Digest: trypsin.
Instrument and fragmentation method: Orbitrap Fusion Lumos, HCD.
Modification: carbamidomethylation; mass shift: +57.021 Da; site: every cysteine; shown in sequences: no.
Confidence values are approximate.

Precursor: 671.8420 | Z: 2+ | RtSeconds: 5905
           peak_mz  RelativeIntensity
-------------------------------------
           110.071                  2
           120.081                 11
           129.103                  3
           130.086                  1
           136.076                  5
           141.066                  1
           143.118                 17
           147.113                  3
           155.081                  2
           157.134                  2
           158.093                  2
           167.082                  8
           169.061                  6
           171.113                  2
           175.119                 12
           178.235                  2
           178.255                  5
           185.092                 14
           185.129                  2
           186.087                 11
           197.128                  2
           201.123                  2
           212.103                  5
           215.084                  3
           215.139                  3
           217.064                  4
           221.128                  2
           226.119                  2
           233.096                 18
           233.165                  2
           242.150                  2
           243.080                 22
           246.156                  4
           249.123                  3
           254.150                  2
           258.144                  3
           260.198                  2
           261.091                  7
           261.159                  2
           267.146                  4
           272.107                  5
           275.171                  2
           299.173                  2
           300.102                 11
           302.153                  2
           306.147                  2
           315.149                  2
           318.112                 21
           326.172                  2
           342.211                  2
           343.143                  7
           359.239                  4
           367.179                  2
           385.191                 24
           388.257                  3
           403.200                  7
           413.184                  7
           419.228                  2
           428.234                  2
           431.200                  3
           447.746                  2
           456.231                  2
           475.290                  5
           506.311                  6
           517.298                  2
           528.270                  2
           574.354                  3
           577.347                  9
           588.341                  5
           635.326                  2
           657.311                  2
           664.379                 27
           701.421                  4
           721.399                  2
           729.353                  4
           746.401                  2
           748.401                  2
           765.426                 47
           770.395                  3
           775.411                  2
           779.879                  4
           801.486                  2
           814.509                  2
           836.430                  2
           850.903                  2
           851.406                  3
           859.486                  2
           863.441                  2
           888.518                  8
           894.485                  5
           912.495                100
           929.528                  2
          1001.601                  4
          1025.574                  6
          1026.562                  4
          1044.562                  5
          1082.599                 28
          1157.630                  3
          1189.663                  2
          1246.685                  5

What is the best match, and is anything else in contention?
{"EMGIFTSAFLAR": 0.90}

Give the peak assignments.
120.081 imm(F), 143.118 internal GI-28, 157.134 internal LA-28, 158.093 y1-17, 171.113 internal GI, 175.119 y1, 185.129 internal LA, 221.128 internal FT-28, 233.096 a2, 233.165 internal IF-28, 243.080 b2-18, 246.156 y2, 249.123 internal FT, 261.091 b2, 261.159 internal IF, 300.102 b3-18, 302.153 internal MGI, 306.147 internal SAF, 318.112 b3, 342.211 y3-17, 359.239 y3, 403.200 a4, 413.184 b4-18, 419.228 internal GIFT, 431.200 b4, 447.746 y8-18^2, 506.311 y4, 577.347 y5, 664.379 y6, 748.401 y7-17, 765.426 y7, 894.485 y8-18, 912.495 y8, 1025.574 y9, 1082.599 y10
Further peaks fit a co-eluting peptide: GQIDDLLAEIQK [z=2] - 147.113 y1, 186.087 b2, 275.171 y2, 299.173 b3, 388.257 y3, 517.298 y4, 701.421 y6, 814.509 y7, 929.528 y8, 1044.562 y9